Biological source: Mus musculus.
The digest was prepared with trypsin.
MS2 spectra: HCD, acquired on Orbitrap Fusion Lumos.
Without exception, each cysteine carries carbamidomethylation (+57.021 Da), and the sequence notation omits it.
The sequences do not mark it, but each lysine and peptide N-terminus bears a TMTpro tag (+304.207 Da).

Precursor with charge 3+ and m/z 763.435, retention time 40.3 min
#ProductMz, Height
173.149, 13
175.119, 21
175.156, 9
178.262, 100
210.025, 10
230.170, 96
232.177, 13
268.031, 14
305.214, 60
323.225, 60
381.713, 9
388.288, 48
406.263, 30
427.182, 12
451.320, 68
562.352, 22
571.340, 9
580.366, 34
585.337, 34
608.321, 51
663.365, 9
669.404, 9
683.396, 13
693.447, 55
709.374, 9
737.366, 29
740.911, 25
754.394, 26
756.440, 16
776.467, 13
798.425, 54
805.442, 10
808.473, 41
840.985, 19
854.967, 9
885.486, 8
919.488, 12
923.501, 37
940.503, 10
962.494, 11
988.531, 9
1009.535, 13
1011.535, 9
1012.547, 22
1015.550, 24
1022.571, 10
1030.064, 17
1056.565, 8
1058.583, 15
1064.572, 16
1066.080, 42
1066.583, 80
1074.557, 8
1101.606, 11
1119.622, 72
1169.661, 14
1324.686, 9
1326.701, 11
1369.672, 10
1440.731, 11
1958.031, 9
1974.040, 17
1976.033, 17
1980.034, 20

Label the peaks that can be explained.
451.32 y1 +K; 580.37 y2 +E; 693.45 y3 +I; 808.47 y4 +D; 923.50 y5 +D; 1022.57 y6 +V; 1119.62 y7 +P; 776.47 y8++ +K; 840.99 y9++ +E; 406.26 b1 +T; 608.32 b3 +SD; 737.37 b4 +E; 1169.66 b5 +K; 585.34 b5++; 683.40 b7++ +PV; 740.91 b8++ +D; 798.43 b9++ +D; 854.97 b10++ +I; 919.49 b11++ +E; 562.35 y2-H2O; 1101.61 y7-H2O; 709.37 a4; 427.18 internal-PVDD; 305.21 intact tag

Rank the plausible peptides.
#1 TSDEKPVDDIEK (confidence 0.99)

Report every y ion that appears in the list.
y1, y2, y3, y4, y5, y6, y7, y8 and y9.

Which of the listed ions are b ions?
b1, b3, b4, b5, b7, b8, b9, b10 and b11.

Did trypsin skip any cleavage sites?
The peptide contains none.